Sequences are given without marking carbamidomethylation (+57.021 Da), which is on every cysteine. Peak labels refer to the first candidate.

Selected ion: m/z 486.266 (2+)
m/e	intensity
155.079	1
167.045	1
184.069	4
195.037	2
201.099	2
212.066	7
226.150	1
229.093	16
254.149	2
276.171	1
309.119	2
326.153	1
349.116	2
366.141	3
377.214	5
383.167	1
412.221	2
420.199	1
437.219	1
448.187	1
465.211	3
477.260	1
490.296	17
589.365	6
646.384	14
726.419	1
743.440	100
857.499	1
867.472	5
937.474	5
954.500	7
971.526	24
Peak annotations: 276.171 y2 +TR, 377.214 y3 +T, 490.296 y4 +L, 589.365 y5 +V, 646.384 y6 +G, 743.440 y7 +P, 229.093 b2 +NN, 383.167 b4 +PG, 726.419 y7-17, 212.066 b2-17, 309.119 b3-17, 366.141 b4-17, 465.211 b5-17, 201.099 a2, 477.260 precursor-18(2+), 971.526 precursor, 254.149 int(PGV)
Interpretation: NNPGVLTTR (confident)
Modified residues: none | Molecular formula: C40H70N14O14 | Calculated mass: 970.5196 Da | Intensity explained: 85% | Bond coverage: 6 of 8 | Neutral mass: 970.517 Da

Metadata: The sample was digested using trypsin.